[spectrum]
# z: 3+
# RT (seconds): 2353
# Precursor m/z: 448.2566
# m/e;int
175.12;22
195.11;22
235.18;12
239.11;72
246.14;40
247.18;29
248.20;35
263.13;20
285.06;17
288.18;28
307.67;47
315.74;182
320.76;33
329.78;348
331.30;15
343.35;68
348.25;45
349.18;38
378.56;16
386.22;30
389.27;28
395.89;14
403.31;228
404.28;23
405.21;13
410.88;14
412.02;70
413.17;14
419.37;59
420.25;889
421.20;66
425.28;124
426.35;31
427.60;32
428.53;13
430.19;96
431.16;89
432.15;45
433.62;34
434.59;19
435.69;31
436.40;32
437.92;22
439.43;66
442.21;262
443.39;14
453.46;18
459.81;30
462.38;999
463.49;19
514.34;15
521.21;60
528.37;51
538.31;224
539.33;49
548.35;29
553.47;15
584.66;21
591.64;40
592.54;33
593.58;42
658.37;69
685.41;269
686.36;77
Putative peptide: (tmtpro)-DTHFLHLR
Confidence: 0.99
Modified residues: a TMTpro tag on the N-terminus
Molecular formula: C55[13C]7H96N16[15N]2O15
Share of listed intensity explained: 69%
Protein: Netrin receptor UNC5B (UNC5B, Q8IZJ1)
Location: 518-525
Protein's organism: Homo sapiens
Neutral mass: 1341.748 Da
Order taken from the database: none
Identified fragments: 175.12 [y1] | 288.18 [y2] | 425.28 [y3] | 538.31 [y4] | 685.41 [y5] | 343.35 [y5^2] | 462.38 [y7^2] | 420.25 [b1] | 521.21 [b2] | 658.37 [b3] | 329.78 [b3^2] | 403.31 [b4^2] | 442.21 [parent-H2O^3] | 421.20 [b1 iso1] | 426.35 [y3 iso1] | 539.33 [y4 iso1] | 686.36 [y5 iso1]

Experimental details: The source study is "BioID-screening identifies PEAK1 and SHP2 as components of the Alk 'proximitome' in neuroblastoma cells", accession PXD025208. Species: Homo sapiens. Digest: trypsin. Measured on Orbitrap Fusion Lumos (CID). The fragment scans are low resolution (about ±0.5 m/z).